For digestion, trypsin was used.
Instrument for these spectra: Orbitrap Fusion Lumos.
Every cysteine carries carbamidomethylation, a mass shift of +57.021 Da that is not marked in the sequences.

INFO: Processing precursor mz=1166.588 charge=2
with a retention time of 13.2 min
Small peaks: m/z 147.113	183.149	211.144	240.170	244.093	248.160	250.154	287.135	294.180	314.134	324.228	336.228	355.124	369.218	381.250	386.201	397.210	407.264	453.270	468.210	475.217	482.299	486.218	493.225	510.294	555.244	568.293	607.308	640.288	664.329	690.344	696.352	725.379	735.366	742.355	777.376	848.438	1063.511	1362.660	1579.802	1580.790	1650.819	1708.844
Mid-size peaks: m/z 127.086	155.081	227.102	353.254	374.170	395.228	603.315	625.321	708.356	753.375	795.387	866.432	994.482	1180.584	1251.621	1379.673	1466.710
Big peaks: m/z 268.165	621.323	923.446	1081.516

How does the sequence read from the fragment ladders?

A precursor at m/z 1166.588 with charge 2+ means a neutral mass of 2331.161 Da.

Here is the y series, read from the C-terminus and starting from water plus a proton (19.018):
y1 147.113: +128.095 = K
y2 248.160: +101.047 = T
y3 395.228: +147.068 = F
y5 621.323: +226.095 = tentatively E + P, order unknown
y6 708.356: +87.033 = S
y7 795.387: +87.031 = S
y8 866.432: +71.045 = A
y9 923.446: +57.014 = G
y10 994.482: +71.036 = A
y11 1081.516: +87.034 = S
y12 1180.584: +99.068 = V
y13 1251.621: +71.037 = A
y14 1379.673: +128.052 = Q
y15 1466.710: +87.037 = S
y16 1579.802: +113.092 = L/I
Mass difference, last y ion to MH+: 752.37 = residues not identified by this step

b series, N-terminal end first, starting from the mass of a proton (1.007):
b2 155.081: +154.074 = tentatively G + P, order unknown
b3 268.165: +113.084 = L/I
b4 381.250: +113.085 = L/I
b5 510.294: +129.044 = E
b6 625.321: +115.027 = D
b? 753.375: +128.054 = tentatively Q, or A + G, order unknown

So far the sequence reads [154.074]LLED[128.054]LSQAVSAGASS[226.095]FTK, with masses in place of the unread parts. Each L may be isoleucine.

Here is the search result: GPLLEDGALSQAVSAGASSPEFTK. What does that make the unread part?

GP accounts for the 154.074 gap (calc. 154.074).
GA accounts for the 128.054 gap (calc. 128.059).
PE accounts for the 226.095 gap (calc. 226.095).
Calculated mass 2331.159 Da; observed 2331.161 Da.

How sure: 99%
Fragment matches:
m/z 127.086: a2
m/z 147.113: y1
m/z 155.081: b2
m/z 183.149: internal-PL-28
m/z 211.144: internal-PL
m/z 227.102: internal-PE
m/z 240.170: a3
m/z 244.093: internal-DGA
m/z 248.160: y2
m/z 250.154: b3-18
m/z 268.165: b3
m/z 287.135: internal-SQA
m/z 314.134: internal-SPE
m/z 324.228: internal-PLL
m/z 353.254: a4
m/z 374.170: internal-PEF
m/z 381.250: b4
m/z 386.201: internal-SQAV
m/z 395.228: y3
m/z 453.270: internal-PLLE
m/z 475.217: internal-PEFT
m/z 482.299: a5
m/z 510.294: b5
m/z 568.293: internal-PLLED
m/z 603.315: y5-18
m/z 607.308: b6-18
m/z 621.323: y5
m/z 625.321: b6
m/z 664.329: b7-18
m/z 690.344: y14(2+)
m/z 708.356: y6
m/z 725.379: a8
m/z 735.366: b8-18
m/z 753.375: b8
m/z 777.376: y7-18
m/z 795.387: y7
m/z 866.432: y8
m/z 923.446: y9
m/z 994.482: y10
m/z 1063.511: y11-18
m/z 1081.516: y11
m/z 1180.584: y12
m/z 1251.621: y13
m/z 1362.660: y14-17
m/z 1379.673: y14
m/z 1466.710: y15
m/z 1579.802: y16
m/z 1650.819: y17